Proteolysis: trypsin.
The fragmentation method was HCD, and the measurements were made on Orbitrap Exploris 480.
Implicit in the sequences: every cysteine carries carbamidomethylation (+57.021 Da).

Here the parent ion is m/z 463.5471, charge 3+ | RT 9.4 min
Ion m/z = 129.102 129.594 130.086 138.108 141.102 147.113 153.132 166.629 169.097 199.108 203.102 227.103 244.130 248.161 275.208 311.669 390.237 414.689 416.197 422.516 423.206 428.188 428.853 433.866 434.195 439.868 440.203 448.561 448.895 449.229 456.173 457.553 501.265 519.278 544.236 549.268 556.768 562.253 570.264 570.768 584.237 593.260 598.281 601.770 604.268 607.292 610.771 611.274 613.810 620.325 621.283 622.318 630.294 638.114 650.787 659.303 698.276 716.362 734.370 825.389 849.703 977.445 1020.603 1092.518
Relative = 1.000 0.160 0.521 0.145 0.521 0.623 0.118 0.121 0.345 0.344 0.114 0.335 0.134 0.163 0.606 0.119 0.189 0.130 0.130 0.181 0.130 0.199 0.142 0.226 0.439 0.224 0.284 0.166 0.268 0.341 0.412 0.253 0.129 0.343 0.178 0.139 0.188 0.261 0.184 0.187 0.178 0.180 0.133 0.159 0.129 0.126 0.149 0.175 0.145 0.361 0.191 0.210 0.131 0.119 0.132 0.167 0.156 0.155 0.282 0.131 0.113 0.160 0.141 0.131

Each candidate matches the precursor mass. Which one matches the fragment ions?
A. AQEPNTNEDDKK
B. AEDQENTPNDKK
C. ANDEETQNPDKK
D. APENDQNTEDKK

Option: D; peptide: APENDQNTEDKK. Per candidate, the matched b and y ions number 5 for A, 5 for B, 5 for C and 11 for D.

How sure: 0.99
Annotated peaks: [(129.102, "y1-H2O+"), (129.594, "y2-NH3++"), (130.086, "y1-NH3+"), (138.108, "y2++"), (141.102, "a2+"), (147.113, "y1+"), (169.097, "b2+"), (275.208, "y2+"), (390.237, "y3+"), (423.206, "y7-NH3++"), (439.868, "y11+++"), (440.203, "y11+++ iso1"), (456.173, "internal-PEND"), (501.265, "y4-H2O+"), (519.278, "y4+"), (601.770, "y10-H2O++"), (610.771, "y10++"), (611.274, "y10++ iso1"), (620.325, "y5+"), (650.787, "y11-NH3++"), (659.303, "y11++"), (698.276, "internal-PENDQN"), (716.362, "y6-H2O+"), (734.370, "y6+"), (977.445, "y8+")]